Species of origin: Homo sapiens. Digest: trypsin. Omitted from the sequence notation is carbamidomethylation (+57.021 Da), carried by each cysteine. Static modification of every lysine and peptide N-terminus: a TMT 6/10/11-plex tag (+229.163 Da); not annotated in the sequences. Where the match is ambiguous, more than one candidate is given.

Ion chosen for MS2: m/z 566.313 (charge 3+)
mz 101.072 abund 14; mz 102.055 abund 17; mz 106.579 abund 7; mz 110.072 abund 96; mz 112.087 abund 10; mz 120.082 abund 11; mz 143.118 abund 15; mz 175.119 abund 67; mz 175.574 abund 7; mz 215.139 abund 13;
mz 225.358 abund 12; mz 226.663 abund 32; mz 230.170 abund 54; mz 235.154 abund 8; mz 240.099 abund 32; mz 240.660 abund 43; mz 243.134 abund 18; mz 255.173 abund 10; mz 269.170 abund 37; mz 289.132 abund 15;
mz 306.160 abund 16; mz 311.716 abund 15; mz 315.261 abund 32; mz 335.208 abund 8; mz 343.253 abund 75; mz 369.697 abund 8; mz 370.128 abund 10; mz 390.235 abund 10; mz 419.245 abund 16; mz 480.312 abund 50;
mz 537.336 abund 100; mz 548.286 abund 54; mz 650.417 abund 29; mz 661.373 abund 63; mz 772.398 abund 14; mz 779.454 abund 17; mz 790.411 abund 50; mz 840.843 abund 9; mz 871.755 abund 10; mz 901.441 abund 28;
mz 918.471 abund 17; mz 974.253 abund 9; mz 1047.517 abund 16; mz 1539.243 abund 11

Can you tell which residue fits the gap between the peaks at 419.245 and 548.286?
The separation is 129.041, consistent with glutamate (E) at residue mass 129.043.

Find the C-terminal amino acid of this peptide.
R = arginine.

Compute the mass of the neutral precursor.
In daltons, 1695.917, from (m/z − 1.00728) × 3.

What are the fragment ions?
175.119 y1 +R, 306.160 y2 +M, 419.245 y3 +L, 548.286 y4 +E, 661.373 y5 +L, 790.411 y6 +E, 918.471 y7 +Q, 1047.517 y8 +E, 343.253 b1 +I, 480.312 b2 +H, 240.660 b2^2+, 537.336 b3 +G, 269.170 b3^2+, 650.417 b4 +L, 779.454 b5 +E, 390.235 b5^2+, 289.132 y2-NH3, 772.398 y6-H2O, 901.441 y7-NH3, 315.261 a1, 215.139 internal LE-CO, 243.134 internal LE, 101.072 imm. Q, 102.055 imm. E, 110.072 imm. H, 112.087 imm. R-NH3, 230.170 cleaved tag

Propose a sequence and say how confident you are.
1. IHGLEQELELMR, 99%

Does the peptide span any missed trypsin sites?
None.

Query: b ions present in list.
b1, b2, b3, b4 and b5.

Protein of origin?
5-azacytidine-induced protein 2 (AZI2, Q9H6S1), residues 169 to 180.

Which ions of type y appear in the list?
y1, y2, y3, y4, y5, y6, y7 and y8.